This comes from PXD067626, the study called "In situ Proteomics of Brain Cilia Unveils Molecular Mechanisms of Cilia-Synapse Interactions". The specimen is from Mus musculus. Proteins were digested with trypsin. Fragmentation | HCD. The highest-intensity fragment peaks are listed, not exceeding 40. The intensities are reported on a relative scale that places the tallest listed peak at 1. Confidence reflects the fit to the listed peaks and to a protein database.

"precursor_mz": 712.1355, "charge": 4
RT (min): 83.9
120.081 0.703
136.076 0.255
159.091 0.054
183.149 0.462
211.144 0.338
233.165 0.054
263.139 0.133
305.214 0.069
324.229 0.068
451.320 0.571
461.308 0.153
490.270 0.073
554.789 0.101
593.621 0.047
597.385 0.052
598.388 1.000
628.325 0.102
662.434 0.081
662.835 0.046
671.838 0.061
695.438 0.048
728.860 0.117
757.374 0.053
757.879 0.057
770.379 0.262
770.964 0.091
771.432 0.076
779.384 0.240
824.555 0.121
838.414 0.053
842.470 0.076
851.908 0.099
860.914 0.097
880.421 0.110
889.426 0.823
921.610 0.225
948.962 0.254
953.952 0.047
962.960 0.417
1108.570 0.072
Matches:
1) (+304.21)-SLHEAHEFSNTYGFPIIFK(+304.21) | 0.99
Mods: a TMTpro tag on the N-terminus and a TMTpro tag on K19
Formula: C122[13C]14H199N27[15N]4O35
Source protein: Pyruvate carboxylase (Pcx, Q3T9S7)
Residues: 177-195
Taxon: Mus musculus
Measured neutral mass: 2844.513 Da
Cleavage: one end was not made by the enzyme
Order taken from the database: S1-E4
Annotated peaks:
immonium F	120.081
immonium Y	136.076
internal PI-CO	183.149
internal PI	211.144
tag ion	305.214
internal PII	324.229
y1	451.320
y5++	461.308
b6++	490.270
b7++	554.789
y2	598.388
b8++	628.325
b9-H2O++	662.835
b9++	671.838
b10++	728.860
b11-H2O++	770.379
b4	771.432
b11++	779.384
y4	824.555
b5	842.470
b12-H2O++	851.908
b12++	860.914
b13-H2O++	880.421
b13++	889.426
y5	921.610
b14-H2O++	953.952
b14++	962.960
b7	1108.570